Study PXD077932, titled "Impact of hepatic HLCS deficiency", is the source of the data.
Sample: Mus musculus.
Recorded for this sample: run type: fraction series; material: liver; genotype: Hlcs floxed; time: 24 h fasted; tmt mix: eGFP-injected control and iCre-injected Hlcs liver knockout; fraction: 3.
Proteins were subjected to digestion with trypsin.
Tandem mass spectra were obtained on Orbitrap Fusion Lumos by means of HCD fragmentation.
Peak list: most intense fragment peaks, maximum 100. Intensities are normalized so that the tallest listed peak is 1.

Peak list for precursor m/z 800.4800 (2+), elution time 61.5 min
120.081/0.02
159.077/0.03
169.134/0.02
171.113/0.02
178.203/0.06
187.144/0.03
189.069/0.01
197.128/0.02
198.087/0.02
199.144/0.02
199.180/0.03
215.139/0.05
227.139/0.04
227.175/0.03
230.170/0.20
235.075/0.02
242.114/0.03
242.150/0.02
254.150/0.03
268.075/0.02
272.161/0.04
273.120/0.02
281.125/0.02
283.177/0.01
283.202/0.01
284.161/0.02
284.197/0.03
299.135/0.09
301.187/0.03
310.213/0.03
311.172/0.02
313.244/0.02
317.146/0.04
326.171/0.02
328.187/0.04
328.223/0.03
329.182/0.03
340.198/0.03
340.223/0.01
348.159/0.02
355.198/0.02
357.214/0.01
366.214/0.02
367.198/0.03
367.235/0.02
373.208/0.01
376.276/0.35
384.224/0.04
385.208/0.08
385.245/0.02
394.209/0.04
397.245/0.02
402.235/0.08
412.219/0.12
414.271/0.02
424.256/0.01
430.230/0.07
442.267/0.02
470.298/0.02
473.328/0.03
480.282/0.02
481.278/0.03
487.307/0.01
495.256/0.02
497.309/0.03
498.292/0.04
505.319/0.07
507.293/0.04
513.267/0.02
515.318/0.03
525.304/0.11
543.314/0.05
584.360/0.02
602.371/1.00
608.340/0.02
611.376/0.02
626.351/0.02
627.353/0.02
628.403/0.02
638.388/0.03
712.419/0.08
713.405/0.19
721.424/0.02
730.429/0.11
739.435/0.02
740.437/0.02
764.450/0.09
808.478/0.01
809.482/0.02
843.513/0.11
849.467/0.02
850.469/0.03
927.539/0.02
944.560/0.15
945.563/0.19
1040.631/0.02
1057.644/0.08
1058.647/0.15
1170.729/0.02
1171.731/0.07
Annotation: y3 = 602.37, y1 = 376.28, tag ion = 230.17, y4-NH3 = 713.41, y6 = 944.56, b5-H2O = 412.22, b6-H2O = 525.30, y5 = 843.51, y4 = 730.43, b4-H2O = 299.14, a5 = 402.24, y4-H2O = 712.42, y7 = 1057.64, b5 = 430.23, y2 = 505.32, b6 = 543.31, int LT = 215.14, int TGL = 272.16, b4 = 317.15, int GLL = 284.20, int LLT-H2O = 310.21, b2 = 159.08, int LL = 227.18, a6 = 515.32, b7-H2O = 638.39, int TGL-H2O = 254.15, b3-H2O = 242.11, int LL-CO = 199.18, int GTGL = 329.18, int LLT = 328.22, int LT-CO = 187.14, int TGLL = 385.25, b8-H2O = 739.44, y8 = 1170.73, y6-NH3 = 927.54, int GL = 171.11, y3-H2O = 584.36, int LQ = 242.15, int LT-H2O = 197.13, y2-H2O = 487.31
Best match: TGTGLLLTLQPEK[TMT6plex] [very high, 99%]
Modifications: a TMT 6/10/11-plex tag on K13 | Calculated mass: 1598.9446 Da | Mass error: +0.5 ppm | Explained intensity: 66% | Bond coverage: 10 of 12 | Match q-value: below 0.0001 | Taxon: Mus musculus | Measured neutral mass: 1598.945 Da